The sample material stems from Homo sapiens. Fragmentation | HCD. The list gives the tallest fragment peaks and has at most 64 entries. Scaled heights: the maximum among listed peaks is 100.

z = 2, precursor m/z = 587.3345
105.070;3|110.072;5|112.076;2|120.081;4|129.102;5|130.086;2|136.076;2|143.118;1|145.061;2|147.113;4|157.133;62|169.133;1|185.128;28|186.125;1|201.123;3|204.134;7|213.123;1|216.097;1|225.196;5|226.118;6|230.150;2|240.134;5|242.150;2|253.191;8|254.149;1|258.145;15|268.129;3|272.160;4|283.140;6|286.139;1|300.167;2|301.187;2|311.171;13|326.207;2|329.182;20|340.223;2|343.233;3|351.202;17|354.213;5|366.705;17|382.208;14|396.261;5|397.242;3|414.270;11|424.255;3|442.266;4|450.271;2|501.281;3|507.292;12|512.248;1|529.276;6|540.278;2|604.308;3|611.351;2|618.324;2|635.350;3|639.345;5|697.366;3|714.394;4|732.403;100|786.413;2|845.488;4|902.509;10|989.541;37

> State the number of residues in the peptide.
12 residues long.

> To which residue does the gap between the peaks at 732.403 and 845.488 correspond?
Subtraction gives 113.085, which matches the residue mass of leucine or isoleucine (L/I) (113.084).

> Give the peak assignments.
147.11 y1; 204.13 y2; 351.20 y3; 450.27 y4; 507.29 y5; 635.35 y6; 732.40 y7; 366.71 y7^2; 845.49 y8; 902.51 y9; 989.54 y10; 185.13 b2; 272.16 b3; 329.18 b4; 442.27 b5; 129.10 y1-H2O; 130.09 y1-NH3; 186.13 y2-H2O; 618.32 y6-NH3; 254.15 b3-H2O; 311.17 b4-H2O; 424.26 b5-H2O; 157.13 a2; 301.19 a4; 414.27 a5; 145.06 internal SG; 201.12 internal LS; 226.12 internal PQ; 240.13 internal LSG-H2O; 258.15 internal LSG; 283.14 internal PQG; 382.21 internal PQGV; 529.28 internal PQGVF; 120.08 F immonium

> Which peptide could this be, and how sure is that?
1. ALSGLPQGVFGK: very strong

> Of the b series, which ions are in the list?
b2, b3, b4 and b5.